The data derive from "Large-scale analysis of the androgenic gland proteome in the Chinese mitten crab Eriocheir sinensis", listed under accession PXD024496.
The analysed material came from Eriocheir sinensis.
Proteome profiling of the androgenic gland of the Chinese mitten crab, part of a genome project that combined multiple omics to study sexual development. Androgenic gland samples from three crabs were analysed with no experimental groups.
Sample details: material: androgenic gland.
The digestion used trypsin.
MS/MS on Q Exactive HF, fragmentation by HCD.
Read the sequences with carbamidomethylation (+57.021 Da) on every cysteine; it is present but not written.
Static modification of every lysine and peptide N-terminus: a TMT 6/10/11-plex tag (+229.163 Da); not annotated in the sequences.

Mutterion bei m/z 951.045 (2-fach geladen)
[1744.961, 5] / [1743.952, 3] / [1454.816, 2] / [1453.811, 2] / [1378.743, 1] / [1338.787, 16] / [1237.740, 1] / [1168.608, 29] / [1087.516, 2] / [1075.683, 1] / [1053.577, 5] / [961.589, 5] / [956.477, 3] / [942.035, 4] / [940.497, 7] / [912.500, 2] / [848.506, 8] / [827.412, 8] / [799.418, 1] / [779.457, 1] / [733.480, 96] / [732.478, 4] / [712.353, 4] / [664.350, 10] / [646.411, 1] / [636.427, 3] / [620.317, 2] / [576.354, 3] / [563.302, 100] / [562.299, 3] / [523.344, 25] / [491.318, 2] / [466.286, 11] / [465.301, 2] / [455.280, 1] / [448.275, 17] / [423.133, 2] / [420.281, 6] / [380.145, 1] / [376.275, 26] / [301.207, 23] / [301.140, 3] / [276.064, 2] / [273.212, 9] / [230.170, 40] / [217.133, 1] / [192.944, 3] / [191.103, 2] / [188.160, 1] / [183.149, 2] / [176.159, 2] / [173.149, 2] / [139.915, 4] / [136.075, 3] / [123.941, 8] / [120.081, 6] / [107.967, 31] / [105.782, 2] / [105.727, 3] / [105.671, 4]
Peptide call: AFN[Deamidated]TYILDPIFK - near certain
Calculated monoisotopic mass: 1900.0752 Da
Bonds covered: 11 of 11
From protein: Elongation factor 2 (EF2, I0CF14)
Location: 274-285
Observed mass: 1900.075 Da
Order not fixed by the main ion series: none
Annotation: 120.081 is imm F | 136.075 is imm Y | 230.170 is cleaved tag | 273.212 is a1 | 301.207 is b1 | 376.275 is y1 | 380.145 is internal N[Deamidated]TY | 420.281 is a2 | 448.275 is b2 | 523.344 is y2 | 563.302 is b3 | 636.427 is y3 | 664.350 is b4 | 733.480 is y4 | 799.418 is a5 | 827.412 is b5 | 848.506 is y5 | 912.500 is a6 | 940.497 is b6 | 942.035 is precursor-H2O^2 | 961.589 is y6 | 1053.577 is b7 | 1168.608 is b8 | 1237.740 is y8 | 1338.787 is y9 | 1378.743 is b10 | 1453.811 is y10 | 1454.816 is y10 isotope